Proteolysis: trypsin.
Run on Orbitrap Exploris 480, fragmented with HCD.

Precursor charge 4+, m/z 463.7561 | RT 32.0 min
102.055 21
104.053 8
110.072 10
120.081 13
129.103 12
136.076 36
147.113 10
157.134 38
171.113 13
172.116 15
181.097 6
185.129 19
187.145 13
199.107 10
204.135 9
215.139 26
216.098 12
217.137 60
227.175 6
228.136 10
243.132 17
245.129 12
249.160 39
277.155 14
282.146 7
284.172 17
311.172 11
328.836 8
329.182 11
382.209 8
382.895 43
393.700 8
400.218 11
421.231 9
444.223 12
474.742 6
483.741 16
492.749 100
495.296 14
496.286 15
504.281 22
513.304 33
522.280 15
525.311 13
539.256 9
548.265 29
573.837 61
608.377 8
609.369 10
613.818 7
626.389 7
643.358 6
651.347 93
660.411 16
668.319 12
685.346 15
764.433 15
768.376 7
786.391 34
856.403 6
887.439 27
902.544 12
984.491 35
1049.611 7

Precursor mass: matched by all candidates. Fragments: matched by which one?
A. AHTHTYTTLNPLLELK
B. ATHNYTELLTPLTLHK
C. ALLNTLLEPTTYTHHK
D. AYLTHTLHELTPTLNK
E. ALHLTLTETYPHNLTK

C, ALLNTLLEPTTYTHHK.

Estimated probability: 0.99
Matched peaks: 492.749 = y8++; 157.134 = a2; 136.076 = immonium Y; 984.491 = y8; 786.391 = y6; 513.304 = b5; 548.265 = y9-H2O++; 887.439 = y7; 215.139 = int TL; 102.055 = immonium E; 185.129 = b2; 284.172 = y2; 483.741 = y8-H2O++; 685.346 = y5; 522.280 = y4; 495.296 = b5-H2O; 171.113 = int PT-CO; 187.145 = int TL-CO; 129.103 = y1-H2O; 668.319 = y5-NH3; 444.223 = y7++; 216.098 = int NT; 329.182 = int LNT; 311.172 = int LNT-H2O; 199.107 = int PT; 110.072 = immonium H; 228.136 = int LN; 147.113 = y1; 421.231 = y3; 393.700 = y6++; 608.377 = b6-H2O; 328.836 = y8+++; 768.376 = y6-H2O; 626.389 = b6; 613.818 = y10++; 181.097 = int PT-H2O; 227.175 = int LL